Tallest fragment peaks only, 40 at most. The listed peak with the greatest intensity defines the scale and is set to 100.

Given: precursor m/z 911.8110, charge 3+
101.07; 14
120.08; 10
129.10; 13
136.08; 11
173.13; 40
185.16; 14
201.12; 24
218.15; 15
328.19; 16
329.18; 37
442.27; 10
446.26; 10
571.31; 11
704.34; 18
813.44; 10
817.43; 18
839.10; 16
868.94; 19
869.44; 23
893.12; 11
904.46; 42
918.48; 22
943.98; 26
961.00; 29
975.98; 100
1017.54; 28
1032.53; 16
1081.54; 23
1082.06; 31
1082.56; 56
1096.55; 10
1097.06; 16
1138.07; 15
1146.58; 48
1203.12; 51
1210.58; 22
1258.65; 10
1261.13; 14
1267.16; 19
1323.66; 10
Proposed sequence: SLQLEELLAREQLEYTIEEEVAK, 0.99
Formula: C120H197N29O43 | Error: -0.3 ppm | Intensity explained: 73% | Bond coverage: 16 of 22 | Observed mass: 2732.411 Da
Peak identities: 218.15 [y2] | 446.26 [y4] | 704.34 [y6] | 817.43 [y7] | 918.48 [y8] | 1081.54 [y9] | 1210.58 [y10] | 1323.66 [y11] | 868.94 [y14 2+] | 904.46 [y15 2+] | 961.00 [y16 2+] | 1017.54 [y17 2+] | 1082.06 [y18 2+] | 1146.58 [y19 2+] | 1203.12 [y20 2+] | 1267.16 [y21 2+] | 201.12 [b2] | 329.18 [b3] | 442.27 [b4] | 571.31 [b5] | 813.44 [b7] | 1258.65 [b21 2+] | 129.10 [y1-H2O] | 1138.07 [y19-NH3 2+] | 173.13 [a2] | 101.07 [imm Q] | 136.08 [imm Y] | 869.44 [y14 2+ isotope] | 1082.56 [y18 2+ isotope]

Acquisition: Recorded for this sample: run type: standard. Spectra were acquired by HCD fragmentation. No biological sample was used; the peptides were synthesised.